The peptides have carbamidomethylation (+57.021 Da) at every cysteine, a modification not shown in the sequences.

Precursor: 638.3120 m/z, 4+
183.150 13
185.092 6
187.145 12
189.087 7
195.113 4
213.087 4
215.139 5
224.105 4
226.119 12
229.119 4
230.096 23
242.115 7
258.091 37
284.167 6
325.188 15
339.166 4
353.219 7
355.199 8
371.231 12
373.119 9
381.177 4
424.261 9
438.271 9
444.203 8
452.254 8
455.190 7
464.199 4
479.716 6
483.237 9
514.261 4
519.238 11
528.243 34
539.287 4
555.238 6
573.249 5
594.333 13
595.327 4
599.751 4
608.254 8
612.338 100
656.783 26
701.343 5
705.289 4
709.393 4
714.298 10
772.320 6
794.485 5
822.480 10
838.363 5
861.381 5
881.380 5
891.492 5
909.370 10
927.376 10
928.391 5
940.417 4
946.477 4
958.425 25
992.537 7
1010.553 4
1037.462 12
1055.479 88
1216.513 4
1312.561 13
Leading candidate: KLEPSGPISTIN[Deamidated]PCPPCKECHK, very likely
Calculated mass: 2549.2077 Da | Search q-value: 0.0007 | Order taken from the database: K1-E3, P4-G6, S9-T10, H21-K22
Annotation: [(185.09, "internal PS"), (187.15, "internal TI-CO"), (189.09, "internal ST"), (195.11, "internal PP"), (213.09, "internal N[Deamidated]P"), (215.14, "internal TI"), (224.11, "internal PSG-H2O"), (229.12, "internal IN[Deamidated]"), (230.10, "internal PC-CO"), (242.12, "internal PSG"), (258.09, "internal PC"), (284.17, "y2"), (339.17, "internal PSGP"), (353.22, "b3-H2O"), (355.20, "b7^2+"), (371.23, "b3"), (373.12, "internal N[Deamidated]PC"), (444.20, "y3"), (452.25, "internal PSGPI"), (479.72, "y7^2+"), (483.24, "internal PPCK"), (519.24, "y8-H2O^2+"), (528.24, "y8^2+"), (539.29, "internal PSGPIS"), (555.24, "y4-H2O"), (573.25, "y4"), (594.33, "b6-H2O"), (599.75, "y9-NH3^2+"), (608.25, "y9^2+"), (612.34, "b6"), (656.78, "y10^2+"), (701.34, "y5"), (705.29, "y11-H2O^2+"), (709.39, "b7"), (714.30, "y11^2+"), (822.48, "b8"), (861.38, "y6"), (891.49, "b9-H2O"), (940.42, "y7-H2O"), (958.43, "y7"), (992.54, "b10-H2O"), (1010.55, "b10"), (1037.46, "y8-H2O"), (1055.48, "y8"), (1312.56, "y10")]

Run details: Enzyme used for proteolysis: trypsin. Tandem mass spectra were obtained on Q Exactive by means of HCD fragmentation.